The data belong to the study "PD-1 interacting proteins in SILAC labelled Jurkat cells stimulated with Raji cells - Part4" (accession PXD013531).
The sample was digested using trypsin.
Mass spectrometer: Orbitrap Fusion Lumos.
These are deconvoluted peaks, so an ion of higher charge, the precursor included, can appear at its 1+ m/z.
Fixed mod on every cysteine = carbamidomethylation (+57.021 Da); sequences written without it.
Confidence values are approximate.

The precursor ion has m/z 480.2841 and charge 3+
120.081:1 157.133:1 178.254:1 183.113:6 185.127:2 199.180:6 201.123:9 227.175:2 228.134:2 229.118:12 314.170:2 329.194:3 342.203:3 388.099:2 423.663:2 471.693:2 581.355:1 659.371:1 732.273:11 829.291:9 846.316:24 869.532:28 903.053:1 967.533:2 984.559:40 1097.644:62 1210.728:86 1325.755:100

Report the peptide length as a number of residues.
Length: 13 residues.

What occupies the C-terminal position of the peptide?
Arginine (R)

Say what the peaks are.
[(329.194, "y3"), (869.532, "y8"), (984.559, "y9"), (1097.644, "y10"), (1210.728, "y11"), (1325.755, "y12"), (229.118, "b2"), (342.203, "b3"), (581.355, "y5-NH3"), (967.533, "y9-NH3"), (201.123, "a2"), (157.133, "int. AL-CO"), (185.127, "int. AL"), (199.180, "int. IL-CO"), (227.175, "int. IL")]

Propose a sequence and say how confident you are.
IDILDSALLRPGR
Probability correct: 0.99

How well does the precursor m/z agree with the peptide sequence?
Referenced to the computed m/z of 480.2841, the error is +0.1 ppm.